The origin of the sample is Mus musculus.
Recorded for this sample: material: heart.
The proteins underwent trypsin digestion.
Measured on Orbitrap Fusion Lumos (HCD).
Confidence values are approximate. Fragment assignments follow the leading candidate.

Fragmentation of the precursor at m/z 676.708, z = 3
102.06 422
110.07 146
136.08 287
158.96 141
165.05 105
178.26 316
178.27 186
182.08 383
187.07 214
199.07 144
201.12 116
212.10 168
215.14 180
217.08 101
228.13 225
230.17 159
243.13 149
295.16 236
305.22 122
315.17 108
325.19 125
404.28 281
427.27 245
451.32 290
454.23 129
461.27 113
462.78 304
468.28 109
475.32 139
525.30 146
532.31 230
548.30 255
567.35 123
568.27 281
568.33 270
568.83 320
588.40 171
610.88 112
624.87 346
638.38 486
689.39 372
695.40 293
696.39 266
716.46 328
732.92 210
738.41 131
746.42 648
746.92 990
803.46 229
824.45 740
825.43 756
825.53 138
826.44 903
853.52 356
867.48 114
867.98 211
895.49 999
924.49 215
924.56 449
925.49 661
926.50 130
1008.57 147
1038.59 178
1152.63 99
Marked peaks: 182.08 is y1, 295.16 is y2, 475.32 is b2, 588.40 is b3, 716.46 is b4, 853.52 is b5, 427.27 is b5^2+, 924.56 is b6, 462.78 is b6^2+, 568.33 is b8^2+, 624.87 is b9^2+, 689.39 is b10^2+, 746.42 is b11^2+, 867.48 is b13^2+, 825.43 is y14-NH3^2+, 825.53 is a5, 325.19 is int(PNL), 454.23 is int(PNLE), 568.27 is int(PNLEN), 102.06 is imm(E), 110.07 is imm(H), 136.08 is imm(Y), 305.22 is cleaved tag, 568.83 is b8^2+ iso1, 746.92 is b11^2+ iso1
Leading candidate: (+304.21)-GIIQHAPNLENIELY
Estimated confidence: almost certain, 99%
Runners-up: none
Modifications: a TMTpro tag on the N-terminus | Theoretical neutral mass: 2027.1012 Da | Intensity explained: 45% | Bonds covered: 11 of 14 | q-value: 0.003 | Source protein: Protein NDRG2 (Ndrg2, Q9QYG0) | Position in protein: 219-233 | Observed mass: 2027.102 Da | Cleavage: one end was not made by the enzyme | Order not shown by the fragments: G1-I2, P7-N8, I12-E13